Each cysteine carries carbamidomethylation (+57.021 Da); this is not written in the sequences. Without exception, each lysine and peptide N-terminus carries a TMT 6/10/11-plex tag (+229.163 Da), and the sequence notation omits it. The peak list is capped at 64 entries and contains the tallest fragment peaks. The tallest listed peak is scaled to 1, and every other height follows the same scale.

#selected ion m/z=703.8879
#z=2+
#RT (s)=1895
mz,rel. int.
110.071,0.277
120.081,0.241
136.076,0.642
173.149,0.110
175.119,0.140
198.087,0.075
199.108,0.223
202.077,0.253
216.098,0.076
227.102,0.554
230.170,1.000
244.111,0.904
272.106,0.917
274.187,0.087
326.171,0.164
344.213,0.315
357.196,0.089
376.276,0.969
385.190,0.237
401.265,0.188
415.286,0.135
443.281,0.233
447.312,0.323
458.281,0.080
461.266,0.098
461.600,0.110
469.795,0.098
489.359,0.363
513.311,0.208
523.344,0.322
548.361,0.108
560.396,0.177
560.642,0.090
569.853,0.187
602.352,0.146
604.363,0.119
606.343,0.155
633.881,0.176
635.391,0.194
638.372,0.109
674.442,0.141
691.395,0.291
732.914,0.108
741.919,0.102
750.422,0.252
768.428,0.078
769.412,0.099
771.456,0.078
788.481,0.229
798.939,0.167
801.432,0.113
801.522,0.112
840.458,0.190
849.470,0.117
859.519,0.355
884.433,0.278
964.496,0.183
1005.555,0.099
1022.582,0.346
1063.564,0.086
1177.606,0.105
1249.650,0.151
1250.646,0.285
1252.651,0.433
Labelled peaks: 376.28 y1 | 523.34 y2 | 638.37 y3 | 801.43 y4 | 964.50 y5 | 1063.56 y6 | 344.21 b1 | 443.28 b2 | 606.34 b3 | 769.41 b4 | 884.43 b5 | 415.29 a2 | 120.08 immonium F | 136.08 immonium Y | 230.17 whole tag
Match: NVYYDFK
ID confidence: firm
Alternative assignments: none close
PTMs: only the fixed ones; Molecular formula: C62[13C]8H101N11[15N]2O17; Precursor mass error: -2.5 ppm; Precursor neutral mass: 1405.761 Da; Residues whose order the peaks leave open: none

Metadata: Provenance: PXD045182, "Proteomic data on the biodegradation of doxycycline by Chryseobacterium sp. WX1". Sample from Chryseobacterium sp. P567. Experimental condition: strain: WX1; material: cells; time: 24 h; medium: doxycycline degradation medium. The protein sample was treated with trypsin for digestion. MS2 spectra: HCD, acquired on Orbitrap Exploris 480.